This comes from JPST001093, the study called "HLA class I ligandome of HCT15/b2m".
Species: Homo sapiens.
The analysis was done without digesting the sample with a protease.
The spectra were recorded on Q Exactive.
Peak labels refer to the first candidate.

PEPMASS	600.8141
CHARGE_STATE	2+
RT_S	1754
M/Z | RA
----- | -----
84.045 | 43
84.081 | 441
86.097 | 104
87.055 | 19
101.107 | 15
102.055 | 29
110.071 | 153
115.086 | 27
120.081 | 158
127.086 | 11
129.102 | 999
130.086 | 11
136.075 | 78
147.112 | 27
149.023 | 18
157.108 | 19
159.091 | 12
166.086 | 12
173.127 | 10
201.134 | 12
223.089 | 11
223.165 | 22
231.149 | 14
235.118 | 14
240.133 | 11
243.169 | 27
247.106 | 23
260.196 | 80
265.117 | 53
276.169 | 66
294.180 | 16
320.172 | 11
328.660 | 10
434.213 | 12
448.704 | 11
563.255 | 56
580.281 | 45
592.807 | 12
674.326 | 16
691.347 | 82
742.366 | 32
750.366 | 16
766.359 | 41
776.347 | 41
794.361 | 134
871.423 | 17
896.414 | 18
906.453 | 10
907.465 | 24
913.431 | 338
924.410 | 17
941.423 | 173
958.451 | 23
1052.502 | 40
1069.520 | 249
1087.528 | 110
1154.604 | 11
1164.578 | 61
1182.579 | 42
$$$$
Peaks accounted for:
260.196,y2
320.172,b2
434.213,b3
563.255,b4
691.347,b5
794.361,b6
941.423,b7
1069.520,b8
243.169,y2-NH3
674.326,b5-NH3
776.347,b6-H2O
924.410,b7-NH3
1052.502,b8-NH3
766.359,a6
913.431,a7
84.045,immonium E-H2O
84.081,immonium K-NH3
86.097,immonium L/I
87.055,immonium N
101.107,immonium K
102.055,immonium E
120.081,immonium F
136.075,immonium Y
Suggested sequence: RYNEKCFKL
Confidence in the match: 99%
PTMs: none
Calculated monoisotopic mass: 1199.6121 Da
Precursor mass error: +1.3 ppm
Bond coverage: 7 of 8
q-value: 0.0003
From protein: Kelch-like protein 24 (KLHL24, Q6TFL4)
Protein's organism: Homo sapiens
Measured neutral mass: 1199.614 Da
Order not fixed by the main ion series: R1-Y2